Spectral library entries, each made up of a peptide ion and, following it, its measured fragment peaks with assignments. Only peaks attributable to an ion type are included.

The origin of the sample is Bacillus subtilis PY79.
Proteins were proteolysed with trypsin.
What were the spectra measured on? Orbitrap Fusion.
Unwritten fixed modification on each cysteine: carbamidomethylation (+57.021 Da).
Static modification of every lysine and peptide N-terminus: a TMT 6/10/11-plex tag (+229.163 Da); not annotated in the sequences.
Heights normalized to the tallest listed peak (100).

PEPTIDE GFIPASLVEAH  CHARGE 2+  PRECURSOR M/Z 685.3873
110.072	72	H immonium
120.081	8	F immonium
156.077	80	y1
169.098	3	int(PA)
201.124	4	int(SL)
209.104	10	y2-H2O
227.115	26	y2
229.119	5	int(VE)
230.171	48	intact tag
238.119	13	int(PAS-H2O)
256.130	8	int(PAS)
287.192	12	b1
338.147	7	y3-H2O
356.158	6	y3
369.214	4	int(IPAS)
406.266	17	a2
434.261	58	b2
519.351	23	a3
547.346	100	b3
644.399	12	b4
687.441	6	a5
715.436	24	b5
774.473	10	a6
784.458	45	b6-H2O
802.468	65	b6
887.557	11	a7
897.541	12	b7-H2O
915.552	37	b7
1014.620	12	b8
1143.662	12	b9
Confidence: 0.99